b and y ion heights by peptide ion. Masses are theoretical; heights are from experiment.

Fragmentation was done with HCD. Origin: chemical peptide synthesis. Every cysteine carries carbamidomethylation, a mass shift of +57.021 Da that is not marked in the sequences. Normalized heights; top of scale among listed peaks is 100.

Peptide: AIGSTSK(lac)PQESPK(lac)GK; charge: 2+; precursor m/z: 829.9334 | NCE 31
147.113 (3) y1
185.128 (14) b2
204.134 (9) y2
242.150 (9) b3
329.182 (5) b4
359.193 (2) b7++
404.250 (6) y3
430.230 (3) b5
471.748 (5) y8++
501.303 (27) y4
571.806 (5) y9++
588.335 (17) y5
615.322 (4) y10++
628.312 (1) b12++
665.846 (1) y11++
717.378 (11) y6
737.873 (1) y13++
794.415 (2) y14++
845.436 (3) y7
942.489 (100) y8
1071.532 (1) b10
1142.605 (7) y9
1158.564 (1) b11
1229.637 (10) y10
1330.685 (8) y11
1417.717 (1) y12
1474.738 (6) y13

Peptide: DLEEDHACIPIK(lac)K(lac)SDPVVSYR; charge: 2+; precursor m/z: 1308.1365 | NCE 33
175.119 (17) y1
229.118 (7) b2
425.214 (15) y3
720.404 (100) y6
739.289 (15) b6
810.326 (22) b7
922.463 (11) y8
1322.695 (14) y10
1532.832 (77) y12
1645.916 (12) y13

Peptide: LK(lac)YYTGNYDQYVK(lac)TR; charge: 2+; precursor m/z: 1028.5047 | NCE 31
175.119 (31) y1
276.167 (21) y2
314.207 (100) b2
476.283 (29) y3
477.271 (37) b3
491.254 (5) y7++
575.351 (11) y4
640.334 (6) b4
708.841 (2) y11++
738.414 (3) y5
741.333 (10) b11++
866.473 (14) y6
912.446 (2) b7
981.500 (7) y7
1144.563 (14) y8
1258.606 (12) y9
1315.628 (49) y10
1416.675 (46) y11
1579.739 (34) y12
1580.727 (38) b12
1742.802 (25) y13

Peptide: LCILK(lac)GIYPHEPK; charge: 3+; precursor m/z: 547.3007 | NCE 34
147.113 (31) y1
244.166 (71) y2
304.164 (10) y5++
373.208 (14) y3
510.267 (28) y4
570.806 (16) y9++
607.320 (100) y5
627.348 (21) y10++
770.383 (47) y6
883.467 (8) y7
940.489 (85) y8
1140.605 (45) y9
1253.689 (18) y10

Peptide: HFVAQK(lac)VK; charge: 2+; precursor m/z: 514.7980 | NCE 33
147.113 (35) y1
246.181 (12) y2
285.135 (98) b2
384.203 (15) b3
392.211 (14) b6++
446.297 (25) y3
455.240 (10) b4
574.356 (12) y4
583.299 (18) b5
645.393 (42) y5
744.461 (100) y6
783.415 (29) b6
882.483 (8) b7
891.530 (85) y7

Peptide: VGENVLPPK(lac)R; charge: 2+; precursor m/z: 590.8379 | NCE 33
157.097 (4) b2
175.119 (7) y1
286.140 (4) b3
341.716 (1) y5++
375.235 (1) y2
400.183 (14) b4
472.288 (5) y3
499.251 (7) b5
569.341 (100) y4
612.335 (3) b6
682.425 (48) y5
781.493 (9) y6
895.536 (10) y7
1024.579 (1) y8
1081.600 (4) y9

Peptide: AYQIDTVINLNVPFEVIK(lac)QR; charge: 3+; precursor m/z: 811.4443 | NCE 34
175.119 (9) y1
235.108 (8) b2
303.178 (4) y2
363.166 (13) b3
476.250 (4) b4
503.294 (9) y3
544.809 (12) y8++
591.277 (2) b5
616.378 (14) y4
692.325 (4) b6
715.446 (13) y5
791.393 (6) b7
844.489 (18) y6
904.477 (3) b8
991.557 (12) y7
1018.520 (3) b9
1065.578 (2) b18++
1088.610 (100) y8
1131.604 (3) b10
1187.678 (6) y9
1301.721 (7) y10
1344.716 (1) b12
1414.805 (2) y11
1528.848 (2) y12

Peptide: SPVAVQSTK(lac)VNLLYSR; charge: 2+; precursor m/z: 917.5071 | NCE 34
175.119 (34) y1
185.092 (36) b2
262.151 (11) y2
284.160 (55) b3
355.198 (100) b4
425.214 (21) y3
454.266 (29) b5
538.298 (15) y4
582.325 (7) b6
583.332 (3) y9++
651.382 (6) y5
765.425 (20) y6
864.494 (17) y7
970.520 (5) b9
1064.610 (11) y8
1165.658 (14) y9
1252.690 (42) y10
1380.748 (40) y11
1479.817 (13) y12
1550.854 (9) y13

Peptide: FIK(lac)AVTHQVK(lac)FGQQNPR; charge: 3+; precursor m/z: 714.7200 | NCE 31
175.119 (22) y1
257.640 (1) y4++
261.160 (35) b2
272.172 (46) y2
321.670 (1) y5++
350.180 (1) y6++
386.215 (25) y3
423.714 (6) y7++
435.248 (3) b7++
461.276 (35) b3
499.277 (16) b8++
514.273 (21) y4
523.773 (6) y8++
532.313 (4) b4
548.811 (4) b9++
631.381 (2) b5
642.332 (16) y5
699.353 (95) y6
705.865 (30) y11++
722.403 (3) b11++
732.429 (1) b6
750.914 (1) b12++
756.389 (19) y12++
805.924 (14) y13++
841.442 (61) y14++
846.422 (94) y7
869.488 (6) b7
878.973 (3) b14++
941.500 (100) y15++
984.521 (10) b16++
997.547 (9) b8
998.042 (5) y16++
1046.538 (52) y8
1096.615 (18) b9
1145.606 (32) y9
1273.665 (20) y10
1296.731 (6) b10
1410.724 (7) y11
1443.799 (2) b11
1511.771 (3) y12
1610.840 (3) y13